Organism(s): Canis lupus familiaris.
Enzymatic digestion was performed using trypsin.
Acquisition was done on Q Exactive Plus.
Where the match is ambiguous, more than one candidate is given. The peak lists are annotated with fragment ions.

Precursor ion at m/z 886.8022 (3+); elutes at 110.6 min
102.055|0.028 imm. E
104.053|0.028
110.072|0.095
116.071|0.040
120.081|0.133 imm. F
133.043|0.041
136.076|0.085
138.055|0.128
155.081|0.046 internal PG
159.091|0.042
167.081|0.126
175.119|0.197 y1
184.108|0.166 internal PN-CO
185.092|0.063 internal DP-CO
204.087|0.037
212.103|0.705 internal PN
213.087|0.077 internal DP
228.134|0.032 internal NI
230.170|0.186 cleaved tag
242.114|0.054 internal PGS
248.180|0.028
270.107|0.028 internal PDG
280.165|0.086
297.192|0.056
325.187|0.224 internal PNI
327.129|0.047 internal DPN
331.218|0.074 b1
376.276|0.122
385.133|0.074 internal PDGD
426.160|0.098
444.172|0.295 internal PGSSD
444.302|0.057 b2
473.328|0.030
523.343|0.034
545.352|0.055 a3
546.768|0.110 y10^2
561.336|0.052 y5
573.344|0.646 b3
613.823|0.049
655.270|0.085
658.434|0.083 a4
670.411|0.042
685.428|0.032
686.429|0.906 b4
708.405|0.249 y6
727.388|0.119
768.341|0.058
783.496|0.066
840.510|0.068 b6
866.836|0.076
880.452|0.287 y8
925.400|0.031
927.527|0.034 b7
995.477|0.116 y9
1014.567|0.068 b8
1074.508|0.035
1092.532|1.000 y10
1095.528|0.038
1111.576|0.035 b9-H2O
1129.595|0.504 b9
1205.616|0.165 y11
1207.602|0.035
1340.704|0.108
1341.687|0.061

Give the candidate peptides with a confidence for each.
[TMT6plex]-TLEIPGSSDPNIIPDGDFSSLVR
Reliability: confident